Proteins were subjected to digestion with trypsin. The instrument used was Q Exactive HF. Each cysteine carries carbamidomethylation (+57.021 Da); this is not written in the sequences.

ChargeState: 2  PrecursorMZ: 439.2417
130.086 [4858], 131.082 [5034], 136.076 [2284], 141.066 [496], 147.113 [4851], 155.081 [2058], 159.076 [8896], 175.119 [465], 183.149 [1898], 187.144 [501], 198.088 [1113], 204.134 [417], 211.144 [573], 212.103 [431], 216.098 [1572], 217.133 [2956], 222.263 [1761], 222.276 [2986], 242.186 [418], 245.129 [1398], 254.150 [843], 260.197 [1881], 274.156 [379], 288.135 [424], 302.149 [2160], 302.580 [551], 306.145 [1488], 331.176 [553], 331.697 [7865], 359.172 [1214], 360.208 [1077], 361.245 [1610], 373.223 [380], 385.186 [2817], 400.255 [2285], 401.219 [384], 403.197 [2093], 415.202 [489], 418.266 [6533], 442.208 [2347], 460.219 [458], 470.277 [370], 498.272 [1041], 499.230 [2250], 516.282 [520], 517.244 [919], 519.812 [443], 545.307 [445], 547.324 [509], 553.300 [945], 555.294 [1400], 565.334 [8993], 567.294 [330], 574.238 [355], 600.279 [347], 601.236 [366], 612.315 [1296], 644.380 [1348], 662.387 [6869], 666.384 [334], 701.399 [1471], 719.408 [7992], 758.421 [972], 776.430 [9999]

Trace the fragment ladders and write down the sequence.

Since the precursor at m/z 439.2417 has charge 2+, its neutral mass is 876.469 Da.

For the y series, read from the C-terminus and start from water plus a proton (19.018):
y1 147.113: +128.095 = K
y2 260.197: +113.084 = L/I
y3 361.245: +101.048 = T
y4 418.266: +57.021 = G
y5 565.334: +147.068 = F
y6 662.387: +97.053 = P
y7 719.408: +57.021 = G
y8 776.430: +57.022 = G
Step from the last y ion to MH+: 101.05 = T

b-ion series, N-terminus onward, starting at 1.007 (a proton):
b2 159.076: +158.069 = a gap consistent with A + S, or G + T
b3 216.098: +57.022 = G
b5 460.219: +244.121 = a gap consistent with F + P, or L/I + M
b6 517.244: +57.025 = G
End of the b ladder to MH+ - H2O: 342.22 = an open gap

Sequence matched: TGGPFGTIK (theoretical mass 876.471 Da). The ladders do not distinguish L from I.

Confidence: 99%
Ions assigned: 130.086 = y1-NH3, 131.082 = a2, 141.066 = b2-H2O, 147.113 = y1, 155.081 = int. GP, 159.076 = b2, 198.088 = b3-H2O, 212.103 = int. GGP, 216.098 = b3, 217.133 = int. PF-CO, 242.186 = y2-H2O, 245.129 = int. PF, 260.197 = y2, 288.135 = int. FGT-H2O, 302.149 = int. GPF, 306.145 = int. FGT, 331.697 = y6++, 359.172 = int. GGPF, 360.208 = y7++, 361.245 = y3, 400.255 = y4-H2O, 403.197 = int. PFGT, 418.266 = y4, 442.208 = b5-H2O, 460.219 = b5, 499.230 = b6-H2O, 516.282 = int. PFGTI, 517.244 = b6, 547.324 = y5-H2O, 565.334 = y5, 600.279 = b7-H2O, 644.380 = y6-H2O, 662.387 = y6, 701.399 = y7-H2O, 719.408 = y7, 758.421 = y8-H2O, 776.430 = y8